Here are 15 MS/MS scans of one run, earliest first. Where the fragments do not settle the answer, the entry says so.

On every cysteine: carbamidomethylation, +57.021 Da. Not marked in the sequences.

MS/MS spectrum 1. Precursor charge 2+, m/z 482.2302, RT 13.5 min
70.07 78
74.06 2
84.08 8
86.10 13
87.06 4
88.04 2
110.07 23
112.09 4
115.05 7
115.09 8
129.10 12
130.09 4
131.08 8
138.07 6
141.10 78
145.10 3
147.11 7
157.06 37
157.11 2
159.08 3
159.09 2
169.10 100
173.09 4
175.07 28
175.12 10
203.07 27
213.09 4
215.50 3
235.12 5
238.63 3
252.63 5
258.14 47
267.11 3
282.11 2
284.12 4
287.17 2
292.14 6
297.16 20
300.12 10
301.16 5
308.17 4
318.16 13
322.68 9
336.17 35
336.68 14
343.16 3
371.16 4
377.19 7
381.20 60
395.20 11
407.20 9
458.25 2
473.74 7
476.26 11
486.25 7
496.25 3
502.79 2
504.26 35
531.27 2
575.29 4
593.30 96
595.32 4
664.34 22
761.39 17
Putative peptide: SDPAPTHPAA - 99%
PTMs: none
Identified fragments: 169.10 PA internal | 593.30 y6 | 141.10 PA-CO internal | 70.07 imm. P | 381.20 y8++ | 258.14 y3 | 336.17 PTH internal | 504.26 PAPTH internal | 175.07 a2 | 203.07 b2 | 110.07 imm. H | 664.34 y7 | 297.16 y6++ | 761.39 y8 | 318.16 PTH-H2O internal | 395.20 y4 | 300.12 b3 | 407.20 APTH internal | 377.19 y4-H2O | 235.12 HP internal | 213.09 DP internal | 575.29 y6-H2O | 284.12 DPA internal | 371.16 b4 | 496.25 y5 | 343.16 a4 | 74.06 imm. T | 88.04 imm. D | 282.11 b3-H2O

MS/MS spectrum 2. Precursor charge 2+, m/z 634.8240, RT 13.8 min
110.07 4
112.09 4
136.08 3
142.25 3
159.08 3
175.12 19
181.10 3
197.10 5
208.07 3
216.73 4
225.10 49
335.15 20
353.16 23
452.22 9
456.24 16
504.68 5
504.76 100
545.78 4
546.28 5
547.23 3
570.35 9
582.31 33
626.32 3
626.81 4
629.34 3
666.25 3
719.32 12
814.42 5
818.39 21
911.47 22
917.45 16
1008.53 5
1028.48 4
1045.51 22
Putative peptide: TGTPPGGAAGGTAPR via the M+1 peak - 90%
PTMs: none
Identified fragments: 504.76 y12++ | 911.47 y11 | 175.12 y1 | 456.24 y11++ | 1008.53 y12 | 546.28 y13-H2O++ | 814.42 y10 | 112.09 imm. R-NH3 | 629.34 y7 | 159.08 b2

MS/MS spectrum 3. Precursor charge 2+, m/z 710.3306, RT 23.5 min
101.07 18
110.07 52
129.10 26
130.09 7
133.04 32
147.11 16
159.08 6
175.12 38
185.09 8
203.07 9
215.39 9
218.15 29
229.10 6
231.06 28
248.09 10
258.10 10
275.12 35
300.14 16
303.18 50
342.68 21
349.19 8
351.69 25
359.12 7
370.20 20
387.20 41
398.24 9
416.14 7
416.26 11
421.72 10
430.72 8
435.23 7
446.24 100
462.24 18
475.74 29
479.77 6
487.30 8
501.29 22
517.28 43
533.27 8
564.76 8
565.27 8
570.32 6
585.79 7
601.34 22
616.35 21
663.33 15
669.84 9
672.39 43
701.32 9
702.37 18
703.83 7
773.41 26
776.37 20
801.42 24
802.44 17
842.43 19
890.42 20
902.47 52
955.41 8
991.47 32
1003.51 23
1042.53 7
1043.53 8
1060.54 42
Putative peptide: DDQGTTEANAIGAR via the M+1 peak - 99%
PTMs: none
Identified fragments: 902.47 y9 | 303.18 y3 | 672.39 y7 | 1060.54 y11 | 175.12 y1 | 231.06 b2 | 801.42 y8 | 1003.51 y10 | 601.34 y6 | 101.07 imm. Q | 416.26 y4 | 701.32 precursor-NH3++ | 203.07 a2 | 487.30 y5 | 1043.53 y11-NH3 | 359.12 b3 | 1042.53 y11-H2O | 416.14 b4 | 585.79 y12-H2O++

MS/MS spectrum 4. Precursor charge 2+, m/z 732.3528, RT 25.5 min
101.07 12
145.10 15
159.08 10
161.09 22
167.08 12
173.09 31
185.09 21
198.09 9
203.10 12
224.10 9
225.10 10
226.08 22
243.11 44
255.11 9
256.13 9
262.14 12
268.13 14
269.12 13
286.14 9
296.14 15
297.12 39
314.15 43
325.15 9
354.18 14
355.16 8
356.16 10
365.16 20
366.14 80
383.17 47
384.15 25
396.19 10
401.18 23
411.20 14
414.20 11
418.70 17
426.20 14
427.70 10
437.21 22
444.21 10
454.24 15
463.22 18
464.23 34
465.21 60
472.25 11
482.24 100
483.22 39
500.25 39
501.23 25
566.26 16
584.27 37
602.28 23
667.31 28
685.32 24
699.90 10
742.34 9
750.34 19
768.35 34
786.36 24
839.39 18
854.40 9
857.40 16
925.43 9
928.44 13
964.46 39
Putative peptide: QNASVPSTSAGTTTAA - 90%
PTMs: none
Identified fragments: 482.24 b5-H2O | 383.17 b4-H2O | 243.11 b2 | 314.15 b3 | 964.46 y11 | 483.22 b5-NH3 | 297.12 b3-NH3 | 500.25 b5 | 768.35 b8-NH3 | 173.09 TA internal | 667.31 b7-NH3 | 501.23 PSTSAG internal | 384.15 b4-NH3 | 401.18 b4 | 226.08 b2-NH3 | 161.09 y2 | 185.09 PS internal | 296.14 b3-H2O | 145.10 TA-CO internal | 268.13 PST-H2O internal | 167.08 PS-H2O internal | 101.07 a1 | 262.14 y3 | 203.10 TT internal | 472.25 a5 | 444.21 PSTSA internal | 225.10 b2-H2O | 159.08 AS internal | 286.14 PST internal | 854.40 b9-H2O

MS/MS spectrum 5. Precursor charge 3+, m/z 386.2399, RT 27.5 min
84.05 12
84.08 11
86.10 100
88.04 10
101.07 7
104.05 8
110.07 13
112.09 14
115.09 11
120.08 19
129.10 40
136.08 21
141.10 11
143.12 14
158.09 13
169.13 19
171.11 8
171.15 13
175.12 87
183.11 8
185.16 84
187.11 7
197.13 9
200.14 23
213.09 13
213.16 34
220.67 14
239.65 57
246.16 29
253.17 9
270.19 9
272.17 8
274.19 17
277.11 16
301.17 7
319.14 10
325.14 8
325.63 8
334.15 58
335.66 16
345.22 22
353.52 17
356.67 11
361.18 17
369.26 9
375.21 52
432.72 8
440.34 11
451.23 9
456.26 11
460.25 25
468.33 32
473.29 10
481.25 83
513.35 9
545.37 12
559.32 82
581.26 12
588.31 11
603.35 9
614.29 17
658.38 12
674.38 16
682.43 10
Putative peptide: LRVVVDQVAR via the M+2 peak - 99%
PTMs: none
Identified fragments: 86.10 imm. L/I | 175.12 y1 | 468.33 b4 | 246.16 y2 | 345.22 y3 | 112.09 imm. R-NH3 | 158.09 y1-NH3 | 84.05 imm. Q-NH3 | 588.31 y5 | 456.26 y4-NH3 | 440.34 a4 | 682.43 b6 | 473.29 y4 | 88.04 imm. D | 270.19 b2 | 253.17 b2-NH3 | 369.26 b3 | 101.07 imm. Q

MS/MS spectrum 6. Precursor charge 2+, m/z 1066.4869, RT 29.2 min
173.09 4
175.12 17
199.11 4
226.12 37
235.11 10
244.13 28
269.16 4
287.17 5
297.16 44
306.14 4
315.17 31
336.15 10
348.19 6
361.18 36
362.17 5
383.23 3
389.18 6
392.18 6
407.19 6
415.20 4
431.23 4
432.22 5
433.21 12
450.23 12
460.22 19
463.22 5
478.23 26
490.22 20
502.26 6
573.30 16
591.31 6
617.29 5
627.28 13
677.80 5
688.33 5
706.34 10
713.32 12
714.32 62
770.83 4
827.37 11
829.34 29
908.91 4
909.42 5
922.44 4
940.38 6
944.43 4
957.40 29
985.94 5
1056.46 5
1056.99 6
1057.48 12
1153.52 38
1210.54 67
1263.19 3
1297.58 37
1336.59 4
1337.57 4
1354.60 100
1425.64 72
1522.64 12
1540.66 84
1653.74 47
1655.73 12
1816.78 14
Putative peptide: AATAYLDAGSGPVQDSHEGER via the M+1 peak - 99%
PTMs: none
Identified fragments: 1354.60 y13 | 1540.66 y15 | 1425.64 y14 | 1210.54 y11 | 714.32 y6 | 1653.74 y16 | 297.16 b4-H2O | 1153.52 y10 | 1297.58 y12 | 226.12 b3-H2O | 361.18 y3 | 315.17 b4 | 829.34 y7 | 957.40 y8 | 244.13 b3 | 478.23 b5 | 490.22 y4 | 460.22 b5-H2O | 175.12 y1 | 573.30 b6-H2O | 627.28 y5 | 713.32 y14++ | 1522.64 y15-H2O | 1057.48 precursor-NH3++ | 450.23 a5 | 827.37 y16++ | 706.34 b7 | 235.11 AY internal | 336.15 TAY internal | 392.18 YLD internal | 1056.99 precursor-H2O++ | 591.31 b6 | 348.19 AYL internal | 407.19 ATAY internal | 940.38 y8-NH3 | 688.33 b7-H2O | 909.42 y17++ isotope | 287.17 a4 | 1056.46 y9 | 985.94 y19-H2O++ | 677.80 y13++ | 463.22 AYLD internal | 770.83 y15++ | 1336.59 y13-H2O | 908.91 y17++ | 1337.57 y13-NH3 | 173.09 AT internal | 944.43 y18++

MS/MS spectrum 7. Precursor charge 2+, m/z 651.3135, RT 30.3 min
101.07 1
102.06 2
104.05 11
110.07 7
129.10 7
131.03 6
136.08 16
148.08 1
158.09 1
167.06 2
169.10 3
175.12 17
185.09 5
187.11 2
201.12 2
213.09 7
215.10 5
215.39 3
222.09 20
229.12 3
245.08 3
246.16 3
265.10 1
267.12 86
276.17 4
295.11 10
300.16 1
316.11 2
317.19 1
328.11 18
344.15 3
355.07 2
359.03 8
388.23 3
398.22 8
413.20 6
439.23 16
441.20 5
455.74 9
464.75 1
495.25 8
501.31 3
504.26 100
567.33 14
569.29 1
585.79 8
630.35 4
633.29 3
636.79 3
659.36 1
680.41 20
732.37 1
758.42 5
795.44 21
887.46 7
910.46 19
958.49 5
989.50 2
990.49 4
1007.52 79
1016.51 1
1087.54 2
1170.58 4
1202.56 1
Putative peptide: VDEAEQELAAAR - 90%
PTMs: none
Identified fragments: 175.12 y1 | 887.46 y8 | 215.10 b2 | 758.42 y7 | 958.49 y9 | 630.35 y6 | 388.23 y4 | 344.15 b3 | 501.31 y5 | 246.16 y2 | 1087.54 y10 | 187.11 a2 | 102.06 imm. E | 101.07 imm. Q | 1202.56 y11 | 317.19 y3 | 158.09 y1-NH3

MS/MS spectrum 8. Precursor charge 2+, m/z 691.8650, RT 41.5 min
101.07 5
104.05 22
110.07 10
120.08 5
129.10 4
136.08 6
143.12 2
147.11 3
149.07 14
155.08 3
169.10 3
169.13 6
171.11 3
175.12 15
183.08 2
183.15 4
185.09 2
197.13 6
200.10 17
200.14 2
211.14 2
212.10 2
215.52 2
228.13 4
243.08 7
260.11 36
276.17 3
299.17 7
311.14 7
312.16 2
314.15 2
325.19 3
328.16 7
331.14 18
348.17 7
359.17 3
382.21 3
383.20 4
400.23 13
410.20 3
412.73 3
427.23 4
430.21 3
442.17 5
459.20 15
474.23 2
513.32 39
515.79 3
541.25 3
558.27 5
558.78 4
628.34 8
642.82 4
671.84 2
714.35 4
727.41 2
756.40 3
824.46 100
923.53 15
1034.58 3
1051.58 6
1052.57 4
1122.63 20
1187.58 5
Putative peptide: MQAQVPVDLPAGR via the M+1 peak - 99%
PTMs: none
Identified fragments: 824.46 y8 | 513.32 y5 | 260.11 b2 | 104.05 imm. M | 1122.63 y11 | 331.14 b3 | 200.10 QA internal | 175.12 y1 | 459.20 b4 | 923.53 y9 | 400.23 y4 | 628.34 y6 | 243.08 b2-NH3 | 299.17 AQV internal | 328.16 QAQ internal | 169.13 VP-CO internal | 197.13 VP internal | 558.27 b5 | 101.07 imm. Q | 442.17 b4-NH3 | 183.15 LP-CO internal | 427.23 QAQV internal | 228.13 QV internal | 383.20 y4-NH3 | 412.73 y8++ | 169.10 PA internal | 325.19 QVP internal | 541.25 b5-NH3 | 200.14 QV-CO internal | 211.14 LP internal | 312.16 PVD internal | 727.41 y7

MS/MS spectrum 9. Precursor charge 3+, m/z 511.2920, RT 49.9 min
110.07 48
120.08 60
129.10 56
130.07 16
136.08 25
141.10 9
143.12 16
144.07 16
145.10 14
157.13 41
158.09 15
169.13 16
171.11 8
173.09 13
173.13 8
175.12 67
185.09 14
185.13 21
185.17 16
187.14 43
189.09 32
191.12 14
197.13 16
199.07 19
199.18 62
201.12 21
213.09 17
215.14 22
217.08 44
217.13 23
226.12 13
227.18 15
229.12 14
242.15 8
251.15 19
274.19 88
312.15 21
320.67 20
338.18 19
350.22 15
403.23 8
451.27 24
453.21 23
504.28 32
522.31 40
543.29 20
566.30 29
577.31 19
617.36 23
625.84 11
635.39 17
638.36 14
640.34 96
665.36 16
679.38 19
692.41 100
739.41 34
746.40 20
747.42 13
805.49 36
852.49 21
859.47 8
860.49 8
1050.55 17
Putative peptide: IIDVTHLVPPGDVR via the M+1 peak - 99%
PTMs: none
Identified fragments: 640.34 y6 | 274.19 y2 | 175.12 y1 | 199.18 a2 | 110.07 imm. H | 739.41 y7 | 451.27 VTHL internal | 453.21 DVTH internal | 852.49 y8 | 543.29 y5 | 320.67 y6++ | 679.38 b6 | 338.18 VTH internal | 227.18 b2 | 350.22 HLV internal | 158.09 y1-NH3

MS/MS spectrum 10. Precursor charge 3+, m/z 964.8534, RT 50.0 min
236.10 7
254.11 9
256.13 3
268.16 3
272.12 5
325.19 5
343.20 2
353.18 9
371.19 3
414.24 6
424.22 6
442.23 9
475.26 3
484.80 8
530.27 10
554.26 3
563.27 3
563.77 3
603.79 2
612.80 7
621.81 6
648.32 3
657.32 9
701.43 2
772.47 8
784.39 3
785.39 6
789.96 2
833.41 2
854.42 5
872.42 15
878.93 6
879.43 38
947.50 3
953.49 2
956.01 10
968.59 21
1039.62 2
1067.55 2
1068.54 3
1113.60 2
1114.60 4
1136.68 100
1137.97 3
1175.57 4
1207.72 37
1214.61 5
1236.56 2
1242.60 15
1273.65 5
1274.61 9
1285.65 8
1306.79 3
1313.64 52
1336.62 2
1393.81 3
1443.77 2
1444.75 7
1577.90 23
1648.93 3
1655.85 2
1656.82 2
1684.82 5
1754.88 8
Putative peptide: TRGSGAPASSPSSVAPSSVAPAPVALITGAAR via the M+2 peak - 90%
PTMs: none
Identified fragments: 1136.68 y12 | 1313.64 b15 | 1207.72 y13 | 1577.90 y17 | 968.59 y10 | 1242.60 b14 | 872.42 b10 | 530.27 b6 | 254.11 SSP-H2O internal | 442.23 PSSVA internal | 657.32 b15++ | 1285.65 a15 | 484.80 y10++ | 772.47 y8 | 1754.88 b20 | 612.80 b14-H2O++ | 785.39 b9 | 621.81 b14++ | 1214.61 a14 | 272.12 SSP internal | 854.42 b10-H2O | 648.32 b15-H2O++ | 1393.81 y15 | 1648.93 y18 | 563.77 b13-H2O++ isotope | 563.27 b13-H2O++ | 371.19 PSSV internal | 1306.79 y14 | 475.26 y5 | 256.13 PAS internal | 268.16 VAP internal | 1039.62 y11 | 833.41 b19-H2O++ | 343.20 ITGA internal | 701.43 y7

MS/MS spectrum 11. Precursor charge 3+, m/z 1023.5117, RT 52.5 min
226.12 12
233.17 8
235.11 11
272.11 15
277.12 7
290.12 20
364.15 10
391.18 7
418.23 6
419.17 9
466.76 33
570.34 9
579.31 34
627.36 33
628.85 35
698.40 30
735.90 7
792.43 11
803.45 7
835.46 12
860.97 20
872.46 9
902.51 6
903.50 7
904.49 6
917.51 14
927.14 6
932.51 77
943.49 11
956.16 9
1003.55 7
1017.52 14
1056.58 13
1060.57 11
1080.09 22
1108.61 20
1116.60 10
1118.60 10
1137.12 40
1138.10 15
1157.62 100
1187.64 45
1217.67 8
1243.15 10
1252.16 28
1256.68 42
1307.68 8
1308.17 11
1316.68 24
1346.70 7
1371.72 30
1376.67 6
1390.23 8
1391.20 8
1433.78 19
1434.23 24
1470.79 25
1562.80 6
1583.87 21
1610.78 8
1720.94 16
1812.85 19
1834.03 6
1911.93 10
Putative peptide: IFTSSDAGTSKSDGLFQHMLAASNLQPSR via the M+2 peak - 60%
Identified fragments: 1187.64 y11 | 1056.58 y10 | 943.49 y9 | 872.46 y8 | 233.17 a2

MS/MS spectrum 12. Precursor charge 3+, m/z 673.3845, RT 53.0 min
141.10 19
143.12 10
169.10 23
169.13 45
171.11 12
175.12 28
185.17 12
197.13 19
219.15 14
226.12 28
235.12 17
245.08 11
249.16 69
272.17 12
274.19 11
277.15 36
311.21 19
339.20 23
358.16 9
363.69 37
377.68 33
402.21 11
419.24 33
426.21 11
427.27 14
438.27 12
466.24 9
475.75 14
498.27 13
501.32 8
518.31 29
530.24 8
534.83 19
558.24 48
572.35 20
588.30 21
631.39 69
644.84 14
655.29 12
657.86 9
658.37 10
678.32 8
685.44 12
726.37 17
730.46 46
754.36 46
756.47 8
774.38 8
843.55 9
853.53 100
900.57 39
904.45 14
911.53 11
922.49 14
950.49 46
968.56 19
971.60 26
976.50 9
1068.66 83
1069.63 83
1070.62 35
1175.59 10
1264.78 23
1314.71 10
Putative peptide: PHADHPVPVPAGLVLVPFR - 99%
PTMs: none
Identified fragments: 1068.66 y10 | 631.39 y5 | 558.24 b5 | 754.36 b7 | 730.46 y6 | 950.49 b9 | 169.13 PV-CO internal | 900.57 y8 | 377.68 b7++ | 419.24 y3 | 518.31 y4 | 175.12 y1 | 226.12 PAG internal | 971.60 y9 | 1264.78 y12 | 339.20 PAGL internal | 169.10 PA internal | 588.30 b12++ | 141.10 PA-CO internal | 534.83 y10++ | 197.13 PV internal | 235.12 b2 | 726.37 a7 | 644.84 b13++ | 475.75 b9++ | 922.49 a9 | 655.29 b6 | 171.11 GL internal | 402.21 y3-NH3 | 426.21 b8++ | 1175.59 b12 | 143.12 GL-CO internal | 843.55 y7

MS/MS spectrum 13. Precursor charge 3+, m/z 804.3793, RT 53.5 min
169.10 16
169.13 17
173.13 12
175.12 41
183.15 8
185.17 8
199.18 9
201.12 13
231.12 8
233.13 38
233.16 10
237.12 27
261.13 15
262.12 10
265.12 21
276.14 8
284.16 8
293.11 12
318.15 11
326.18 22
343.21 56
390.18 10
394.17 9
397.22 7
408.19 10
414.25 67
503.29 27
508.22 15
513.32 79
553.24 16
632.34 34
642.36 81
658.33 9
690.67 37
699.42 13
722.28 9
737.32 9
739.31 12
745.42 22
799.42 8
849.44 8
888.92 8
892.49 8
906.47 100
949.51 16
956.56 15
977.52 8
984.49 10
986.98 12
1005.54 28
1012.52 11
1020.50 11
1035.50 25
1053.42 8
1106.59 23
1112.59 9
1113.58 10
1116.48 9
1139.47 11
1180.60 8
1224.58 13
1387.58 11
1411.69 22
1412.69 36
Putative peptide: AGFNYGETTESFTVTYEVAPAR via the M+1 peak - 99%
PTMs: none
Identified fragments: 906.47 y8 | 642.36 y6 | 513.32 y5 | 414.25 y4 | 343.21 y3 | 175.12 y1 | 1005.54 y9 | 237.12 TY-CO internal | 1106.59 y10 | 326.18 y3-NH3 | 265.12 TY internal | 169.10 AP internal | 553.24 b5 | 201.12 TV internal | 173.13 TV-CO internal | 739.31 b7 | 293.11 YE internal | 1139.47 b11-H2O | 1387.58 b13-H2O | 390.18 b4 | 262.12 FN internal | 722.28 b7-NH3 | 1053.42 b10-NH3 | 276.14 b3 | 397.22 y4-NH3

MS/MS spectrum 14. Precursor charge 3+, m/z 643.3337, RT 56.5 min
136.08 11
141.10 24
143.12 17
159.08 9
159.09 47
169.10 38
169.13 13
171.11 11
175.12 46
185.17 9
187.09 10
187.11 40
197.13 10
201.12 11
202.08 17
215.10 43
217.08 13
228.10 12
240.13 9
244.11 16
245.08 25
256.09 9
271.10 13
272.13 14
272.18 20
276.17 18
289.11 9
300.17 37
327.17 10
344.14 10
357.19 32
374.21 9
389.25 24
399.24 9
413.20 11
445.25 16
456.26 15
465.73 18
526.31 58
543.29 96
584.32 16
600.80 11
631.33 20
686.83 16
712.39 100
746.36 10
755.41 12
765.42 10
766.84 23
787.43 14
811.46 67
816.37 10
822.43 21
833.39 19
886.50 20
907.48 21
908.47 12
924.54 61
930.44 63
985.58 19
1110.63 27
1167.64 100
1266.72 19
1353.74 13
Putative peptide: VDGTSNSVGWLVWHLTR via the M+1 peak - 99%
PTMs: none
Identified fragments: 712.39 y5 | 1167.64 y9 | 811.46 y6 | 924.54 y7 | 526.31 y4 | 159.09 imm. W | 175.12 y1 | 215.10 b2 | 187.11 a2 | 300.17 WL internal | 357.19 GWL internal | 1110.63 y8 | 389.25 y3 | 272.18 WL-CO internal | 1266.72 y10 | 276.17 y2 | 202.08 SN internal | 584.32 y9++ | 244.11 GW internal | 456.26 VGWL internal | 272.13 b3 | 1353.74 y11 | 271.10 SNS-H2O internal | 289.11 SNS internal | 159.08 GT internal | 399.24 WLV internal

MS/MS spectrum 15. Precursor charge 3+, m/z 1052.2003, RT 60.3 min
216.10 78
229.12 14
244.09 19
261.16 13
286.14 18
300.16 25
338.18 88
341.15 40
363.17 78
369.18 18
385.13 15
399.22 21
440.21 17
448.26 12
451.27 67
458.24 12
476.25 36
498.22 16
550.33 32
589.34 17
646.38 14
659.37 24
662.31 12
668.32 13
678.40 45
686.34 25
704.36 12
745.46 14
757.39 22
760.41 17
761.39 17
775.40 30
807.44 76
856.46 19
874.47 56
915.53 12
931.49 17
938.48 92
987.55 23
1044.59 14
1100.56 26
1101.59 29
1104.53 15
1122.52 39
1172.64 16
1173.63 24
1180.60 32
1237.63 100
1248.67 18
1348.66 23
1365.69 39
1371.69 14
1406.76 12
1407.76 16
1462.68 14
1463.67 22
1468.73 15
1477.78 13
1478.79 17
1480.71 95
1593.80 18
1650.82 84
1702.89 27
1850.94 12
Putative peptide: SQFILDAVIDAESIGIDQGELMEQVIYR via the M+2 peak - 99%
PTMs: none
Identified fragments: 1237.63 y10 | 1480.71 y12 | 938.48 y7 | 338.18 y2 | 1650.82 y14 | 363.17 b3 | 216.10 b2 | 807.44 y6 | 451.27 y3 | 874.47 b8 | 678.40 y5 | 1365.69 y11 | 476.25 b4 | 550.33 y4 | 1180.60 y9 | 775.40 b7 | 300.16 LDA internal | 987.55 b9 | 1348.66 y11-NH3 | 757.39 b7-H2O | 399.22 LDAV internal | 856.46 b8-H2O | 244.09 DQ internal | 286.14 DAV internal | 1593.80 y13 | 589.34 b5 | 1371.69 b13-H2O | 229.12 LD internal | 261.16 FI internal | 1850.94 y16 | 458.24 b4-H2O | 704.36 b6 | 448.26 a4

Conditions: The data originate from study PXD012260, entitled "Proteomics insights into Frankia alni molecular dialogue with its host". Species of origin: Frankia alni ACN14a. Recorded for this sample: strain: ACN14a. The peptides come from proteins digested with trypsin. Instrument used: Q Exactive.